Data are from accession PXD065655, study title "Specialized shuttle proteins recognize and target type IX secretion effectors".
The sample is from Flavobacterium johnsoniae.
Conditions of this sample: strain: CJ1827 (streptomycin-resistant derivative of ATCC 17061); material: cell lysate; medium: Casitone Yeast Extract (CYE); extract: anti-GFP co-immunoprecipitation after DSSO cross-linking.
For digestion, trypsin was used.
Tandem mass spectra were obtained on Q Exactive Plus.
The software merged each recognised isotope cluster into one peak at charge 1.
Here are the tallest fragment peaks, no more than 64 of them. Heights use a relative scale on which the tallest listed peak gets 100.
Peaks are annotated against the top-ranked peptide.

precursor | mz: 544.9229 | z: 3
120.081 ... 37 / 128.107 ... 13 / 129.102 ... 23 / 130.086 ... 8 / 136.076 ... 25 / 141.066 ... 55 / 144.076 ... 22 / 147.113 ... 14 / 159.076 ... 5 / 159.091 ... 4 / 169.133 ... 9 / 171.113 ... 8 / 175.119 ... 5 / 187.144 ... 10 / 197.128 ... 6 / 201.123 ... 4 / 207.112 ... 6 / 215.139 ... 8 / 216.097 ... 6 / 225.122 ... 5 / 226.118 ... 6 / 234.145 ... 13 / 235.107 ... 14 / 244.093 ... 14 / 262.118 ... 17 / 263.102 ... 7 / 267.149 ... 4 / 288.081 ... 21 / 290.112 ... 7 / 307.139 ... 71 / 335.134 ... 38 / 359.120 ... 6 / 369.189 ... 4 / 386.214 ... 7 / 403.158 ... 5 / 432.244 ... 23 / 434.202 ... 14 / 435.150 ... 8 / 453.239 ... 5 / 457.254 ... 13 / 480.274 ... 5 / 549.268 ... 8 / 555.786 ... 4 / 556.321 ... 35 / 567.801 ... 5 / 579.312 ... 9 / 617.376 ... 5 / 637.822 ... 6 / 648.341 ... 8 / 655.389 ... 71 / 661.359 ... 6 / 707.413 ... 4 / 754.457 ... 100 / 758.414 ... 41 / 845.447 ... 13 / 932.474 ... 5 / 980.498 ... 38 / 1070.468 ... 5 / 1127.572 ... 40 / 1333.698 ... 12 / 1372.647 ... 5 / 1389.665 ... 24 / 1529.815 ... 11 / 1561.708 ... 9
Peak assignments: 147.113 is y1 +K, 234.145 is y2 +S, 432.244 is y4 +PT, 579.312 is y5 +F, 707.413 is y6 +K, 980.498 is y9 +GTD, 1127.572 is y10 +F, 637.822 is y11++ +F, 1389.665 is y12 +D, 1561.708 is y13 +D[Carbamidomethyl], 244.093 is b2 +AD[Carbamidomethyl], 359.120 is b3 +D, 129.102 is y1-H2O, 130.086 is y1-NH3, 453.239 is y8-H2O++, 1372.647 is y12-NH3, 216.097 is a2, 435.150 is internal D[Carbamidomethyl]DF, 120.081 is immonium F
Putative peptide: AD[Carbamidomethyl]DFFGTDKFPTSK
Match confidence: 0.70
Alternatives: [Carbamidomethyl]-ADDFFGTDKFPTSK [0.20]